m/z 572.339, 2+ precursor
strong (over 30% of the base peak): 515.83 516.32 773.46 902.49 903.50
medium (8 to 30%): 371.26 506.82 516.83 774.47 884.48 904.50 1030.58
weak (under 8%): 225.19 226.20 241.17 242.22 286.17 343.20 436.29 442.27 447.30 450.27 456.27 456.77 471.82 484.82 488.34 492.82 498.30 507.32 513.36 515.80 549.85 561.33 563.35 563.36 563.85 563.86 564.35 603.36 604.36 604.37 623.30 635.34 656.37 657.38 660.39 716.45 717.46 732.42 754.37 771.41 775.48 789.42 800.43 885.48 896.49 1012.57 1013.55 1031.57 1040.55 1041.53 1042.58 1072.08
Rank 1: IKEGIDRTVL
ID confidence: 0.99
Explained intensity: 68%
Cleavages seen: 6 of 9
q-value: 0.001
Taxon: Homo sapiens
Cleavage: one end was not made by the enzyme
Order not shown by the fragments: R7-L10
Peak annotations: b2+ 242.22, a3+ 343.20, b3+ 371.26, y4+ 488.34, b9++ or y9-H2O++ 506.82, y9++ 515.83, precursor-H2O++ 563.36, y5+ 603.36, y5+ 13C 604.36, b6+ 656.37, b6+ 13C 657.38, y6+ 716.45, y7+ 773.46, y7+ 13C 774.47, y8-H2O+ 884.48, b8-NH3+ 896.49, y8+ 902.49, y8+ 13C 903.50, y9-NH3+ 1013.55, y9+ 1030.58, y9+ 13C 1031.57

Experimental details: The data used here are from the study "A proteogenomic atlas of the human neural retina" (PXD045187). The origin of the sample is Homo sapiens. Protease used: chymotrypsin. Acquisition instrument: timsTOF Pro 2. Low-resolution MS/MS; allow 0.5 m/z on fragment masses.